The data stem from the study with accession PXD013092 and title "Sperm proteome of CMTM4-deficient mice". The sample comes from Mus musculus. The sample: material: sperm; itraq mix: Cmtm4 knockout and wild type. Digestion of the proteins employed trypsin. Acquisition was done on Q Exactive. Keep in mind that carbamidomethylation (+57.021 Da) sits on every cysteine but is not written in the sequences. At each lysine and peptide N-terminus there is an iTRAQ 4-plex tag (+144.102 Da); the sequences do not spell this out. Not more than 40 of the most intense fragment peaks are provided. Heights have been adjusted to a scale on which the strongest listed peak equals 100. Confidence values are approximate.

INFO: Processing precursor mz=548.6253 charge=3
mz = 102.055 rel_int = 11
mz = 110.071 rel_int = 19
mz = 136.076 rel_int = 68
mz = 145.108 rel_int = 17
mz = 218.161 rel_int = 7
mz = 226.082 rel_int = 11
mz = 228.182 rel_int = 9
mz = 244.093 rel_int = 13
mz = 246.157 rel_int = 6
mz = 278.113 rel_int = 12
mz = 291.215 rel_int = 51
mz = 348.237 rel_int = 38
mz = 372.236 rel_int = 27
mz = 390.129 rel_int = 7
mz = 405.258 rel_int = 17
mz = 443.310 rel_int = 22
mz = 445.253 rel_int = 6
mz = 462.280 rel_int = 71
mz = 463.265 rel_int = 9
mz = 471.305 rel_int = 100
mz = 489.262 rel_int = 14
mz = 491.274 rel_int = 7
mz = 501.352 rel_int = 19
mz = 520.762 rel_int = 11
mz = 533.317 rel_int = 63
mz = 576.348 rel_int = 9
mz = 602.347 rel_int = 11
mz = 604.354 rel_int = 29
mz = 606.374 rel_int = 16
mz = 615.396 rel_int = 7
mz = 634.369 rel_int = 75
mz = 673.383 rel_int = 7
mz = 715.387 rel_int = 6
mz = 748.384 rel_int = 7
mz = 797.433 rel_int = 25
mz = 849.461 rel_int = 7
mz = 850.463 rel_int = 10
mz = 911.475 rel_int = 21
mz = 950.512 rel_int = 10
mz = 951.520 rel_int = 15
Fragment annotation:
y1+	291.215
y2+	405.258
y3+	462.280
y4+	533.317
y5+	604.354
b2+	372.236
b3+	471.305
b4+	634.369
b5+	797.433
b6+	911.475
y3-NH3+	445.253
y6-H2O+	715.387
a3+	443.310
a4+	606.374
int(NE-H2O)	226.082
int(NE)	244.093
int(YN)	278.113
imm(E)	102.055
imm(Y)	136.076
intact tag	145.108
Best hit: INVYYNEAAGNK
Posterior probability: 99%
Explained intensity: 74%
Cleavages seen: 10 of 11
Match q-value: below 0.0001
Taxon: Mus musculus
Observed mass: 1642.854 Da